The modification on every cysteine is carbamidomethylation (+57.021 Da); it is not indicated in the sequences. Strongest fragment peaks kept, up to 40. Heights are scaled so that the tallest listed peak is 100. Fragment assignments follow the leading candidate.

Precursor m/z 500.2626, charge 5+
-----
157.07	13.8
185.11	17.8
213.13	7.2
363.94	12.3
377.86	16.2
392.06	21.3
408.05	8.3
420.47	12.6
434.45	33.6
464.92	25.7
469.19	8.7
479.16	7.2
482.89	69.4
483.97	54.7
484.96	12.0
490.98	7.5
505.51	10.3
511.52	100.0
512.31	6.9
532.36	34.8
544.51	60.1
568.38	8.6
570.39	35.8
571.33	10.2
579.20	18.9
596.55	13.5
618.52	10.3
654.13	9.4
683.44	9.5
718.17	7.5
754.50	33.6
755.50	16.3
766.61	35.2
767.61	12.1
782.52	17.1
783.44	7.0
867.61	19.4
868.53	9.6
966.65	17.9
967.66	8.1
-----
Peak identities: 482.89 y8(2+), 596.55 y10(2+) +QV, 479.16 y13(3+) +DGA, 766.61 y14(2+) +P, 511.52 y14(3+), 544.51 y15(3+) +V, 185.11 b2 +AI, 754.50 b7, 377.86 b7(2+), 867.61 b8 +I, 434.45 b8(2+), 966.65 b9 +V, 618.52 b12(2+) +PDG, 654.13 b13(2+) +A, 157.07 y1-18 or a2, 532.36 b10(2+) or y9(2+), 755.50 b7 iso1, 868.53 b8 iso1, 967.66 b9 iso1
Candidates: {"AILDKNVIVPDGAQVGVDHEHDR": "90%"}
Modifications: none | Chemical formula: C107H173N33O36 | Monoisotopic mass: 2496.2721 Da | Explained intensity: 63% | Backbone bonds with an ion: 8 of 22 | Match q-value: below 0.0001 | Taxon: Cutibacterium granulosum | Measured neutral mass: 2496.277 Da | Order taken from the database: A1-I2, L3-V7, D11-G12, Q14-V15, G16-R23

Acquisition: Species sampled: Cutibacterium granulosum DSM 20700. Digestion was done with trypsin. The mass spectrometer used was Orbitrap Fusion Lumos, with CID as the fragmentation method. Fragment m/z values are accurate only to about 0.5.